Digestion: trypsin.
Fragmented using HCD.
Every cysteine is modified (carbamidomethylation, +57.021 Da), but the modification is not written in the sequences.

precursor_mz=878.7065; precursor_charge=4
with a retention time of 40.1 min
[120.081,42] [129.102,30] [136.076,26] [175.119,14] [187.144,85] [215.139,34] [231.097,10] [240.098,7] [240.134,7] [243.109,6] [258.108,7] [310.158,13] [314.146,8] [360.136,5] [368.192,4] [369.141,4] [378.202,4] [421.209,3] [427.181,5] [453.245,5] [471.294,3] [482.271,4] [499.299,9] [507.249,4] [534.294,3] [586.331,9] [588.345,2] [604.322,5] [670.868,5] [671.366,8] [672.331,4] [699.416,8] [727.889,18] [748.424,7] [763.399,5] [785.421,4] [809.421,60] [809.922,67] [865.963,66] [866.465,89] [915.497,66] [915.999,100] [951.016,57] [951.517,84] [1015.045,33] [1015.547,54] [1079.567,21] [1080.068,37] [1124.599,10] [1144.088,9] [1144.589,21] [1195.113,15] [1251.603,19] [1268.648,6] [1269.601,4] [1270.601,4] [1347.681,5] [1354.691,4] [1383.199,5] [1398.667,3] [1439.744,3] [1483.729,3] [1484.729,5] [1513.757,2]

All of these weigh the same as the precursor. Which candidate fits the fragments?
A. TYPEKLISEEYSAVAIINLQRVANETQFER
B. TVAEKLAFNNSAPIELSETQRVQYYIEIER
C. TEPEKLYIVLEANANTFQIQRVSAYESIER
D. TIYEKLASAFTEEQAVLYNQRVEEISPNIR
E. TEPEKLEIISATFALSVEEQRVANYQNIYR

TIYEKLASAFTEEQAVLYNQRVEEISPNIR, option D.

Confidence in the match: 99%
Peak labels: y1 at 175.119, y4 at 499.299, y5 at 586.331, y6 at 699.416, y11^2+ at 670.868, y12^2+ at 727.889, y13^2+ at 809.421, y14^2+ at 865.963, y15^2+ at 915.497, y16^2+ at 951.016, y17^2+ at 1015.045, y18^2+ at 1079.567, y19^2+ at 1144.088, b2 at 215.139, b3 at 378.202, b4 at 507.249, b6 at 748.424, b10 at 1124.599, b12 at 1354.691, b13 at 1483.729, y4-NH3 at 482.271, b11-H2O^2+ at 604.322, a2 at 187.144, int(TE) at 231.097, int(EQ-H2O) at 240.098, int(NQ) at 243.109, int(EQ) at 258.108, int(YEK) at 421.209, int(IYEK) at 534.294, F immonium at 120.081, Y immonium at 136.076, y11^2+ iso1 at 671.366, y13^2+ iso1 at 809.922, y14^2+ iso1 at 866.465, y15^2+ iso1 at 915.999, y16^2+ iso1 at 951.517, y17^2+ iso1 at 1015.547, y18^2+ iso1 at 1080.068, y19^2+ iso1 at 1144.589, b13 iso1 at 1484.729